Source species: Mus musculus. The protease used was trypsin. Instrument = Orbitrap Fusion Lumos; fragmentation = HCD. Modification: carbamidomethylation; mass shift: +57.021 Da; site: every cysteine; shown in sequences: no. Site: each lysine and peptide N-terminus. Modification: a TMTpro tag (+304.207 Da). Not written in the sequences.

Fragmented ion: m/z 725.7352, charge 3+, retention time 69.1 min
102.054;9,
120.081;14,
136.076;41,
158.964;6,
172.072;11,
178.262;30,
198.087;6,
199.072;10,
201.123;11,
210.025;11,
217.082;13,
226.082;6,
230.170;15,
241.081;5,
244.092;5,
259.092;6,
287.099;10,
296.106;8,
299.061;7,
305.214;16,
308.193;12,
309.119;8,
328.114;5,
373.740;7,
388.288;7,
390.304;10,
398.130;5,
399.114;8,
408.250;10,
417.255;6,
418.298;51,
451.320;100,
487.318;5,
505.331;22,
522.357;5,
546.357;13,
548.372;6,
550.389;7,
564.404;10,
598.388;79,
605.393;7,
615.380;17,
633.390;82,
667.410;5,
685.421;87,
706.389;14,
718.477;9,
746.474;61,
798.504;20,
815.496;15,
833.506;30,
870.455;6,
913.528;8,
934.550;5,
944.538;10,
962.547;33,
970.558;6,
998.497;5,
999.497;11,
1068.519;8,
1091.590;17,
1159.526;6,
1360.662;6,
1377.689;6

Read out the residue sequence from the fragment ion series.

With a charge of 3+, the precursor at m/z 725.7352 amounts to 2174.184 Da as a neutral molecule.

Take water plus a proton (19.018) as the start and read the y series from the C-terminus:
y1 451.320: +432.302 = K(+304.21)
y2 598.388: +147.068 = F
y3 685.421: +87.033 = S
y4 798.504: +113.083 = L/I
y5 913.528: +115.024 = D
y6 970.558: +57.030 = G
End of the y ladder to MH+: 1204.63 = unidentified residues

We read the b series from the N-terminus, starting from a proton (1.007):
b1 418.298: +417.291 = L/I with the terminal +304.21
b2 505.331: +87.033 = S
b3 633.390: +128.059 = Q
b4 746.474: +113.084 = L/I
b5 833.506: +87.032 = S
b6 962.547: +129.041 = E
b7 1091.590: +129.043 = E
b 1377.689: +286.099 = unidentified residues

Given the precursor mass, the b ion at 1091.590 and the y ion at 970.558 break bonds that are 114.05 apart: N

The match is ISQLSEENGDLSFK (calculated mass 2174.172 Da). The masses do not tell L from I, so that choice is not read from the ladders.

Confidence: almost certain, 99%
Labelled peaks: y(1) 451.320 | y(3) 685.421 | b(3) 633.390 | y(2) 598.388 | b(4) 746.474 | b(1) 418.298 | b(6) 962.547 | b(5) 833.506 | b(2) 505.331 | y(4) 798.504 | b(7) 1091.590 | b(3)-H2O 615.380 | whole tag 305.214 | b(5)-H2O 815.496 | imm. F 120.081 | int. SE 217.082 | int. LS 201.123 | int. NG 172.072 | int. SE-H2O 199.072 | int. NGD 287.099 | b(6)-H2O 944.538 | a(1) 390.304 | a(4) 718.477 | imm. E 102.054 | y(5) 913.528 | a(3) 605.393 | int. EN-H2O 226.082 | b(10) 1377.689 | y(6) 970.558 | b(10)-NH3 1360.662 | int. EE 259.092 | int. EE-H2O 241.081 | y(3)-H2O 667.410 | a(6) 934.550 | b(2)-H2O 487.318 | int. EN 244.092